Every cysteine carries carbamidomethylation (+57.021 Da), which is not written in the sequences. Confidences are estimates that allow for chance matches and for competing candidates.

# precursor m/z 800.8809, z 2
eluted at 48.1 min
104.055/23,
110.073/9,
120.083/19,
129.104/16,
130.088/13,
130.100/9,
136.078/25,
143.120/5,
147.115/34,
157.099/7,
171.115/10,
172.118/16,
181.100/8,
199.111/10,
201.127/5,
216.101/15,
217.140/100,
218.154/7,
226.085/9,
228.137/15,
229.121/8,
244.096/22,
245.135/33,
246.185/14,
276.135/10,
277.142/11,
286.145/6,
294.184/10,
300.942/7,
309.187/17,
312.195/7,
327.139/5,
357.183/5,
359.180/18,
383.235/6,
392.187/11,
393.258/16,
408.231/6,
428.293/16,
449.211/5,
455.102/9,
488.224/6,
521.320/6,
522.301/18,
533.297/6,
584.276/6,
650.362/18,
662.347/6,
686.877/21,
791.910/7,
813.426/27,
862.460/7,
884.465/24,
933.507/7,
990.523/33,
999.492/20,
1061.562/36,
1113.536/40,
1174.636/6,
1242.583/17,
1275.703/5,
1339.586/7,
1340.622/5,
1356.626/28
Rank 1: MLNENDAYQEFVK
ID confidence: 99%
Mass error: +14.6 ppm
Share of listed intensity explained: 59%
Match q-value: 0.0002
Species: Carnobacterium maltaromaticum
Measured neutral mass: 1599.747 Da
Peak assignments:
147.115,y1
246.185,y2
393.258,y3
522.301,y4
650.362,y5
813.426,y6
884.465,y7
999.492,y8
1113.536,y9
1242.583,y10
1356.626,y11
245.135,b2
359.180,b3
488.224,b4
129.104,y1-18
130.088,y1-17
217.140,a2
216.101,int. NE-28
226.085,int. NE-18
244.096,int. NE
357.183,int. LNE
104.055,imm M
120.083,imm F
136.078,imm Y
Probably mixed in: VGAPTIAGATVEGTVEK [z=2] - b2 157.099, b3 228.137, y5 533.297, y6 662.347, y8 862.460, y9 933.507, y10 990.523, y11 1061.562, y13 1275.703

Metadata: Experimental condition: material: bacterial cells; medium: meat simulation medium; time: exponential growth phase. The peptides come from proteins digested with trypsin. Measured on Q Exactive HF-X (HCD).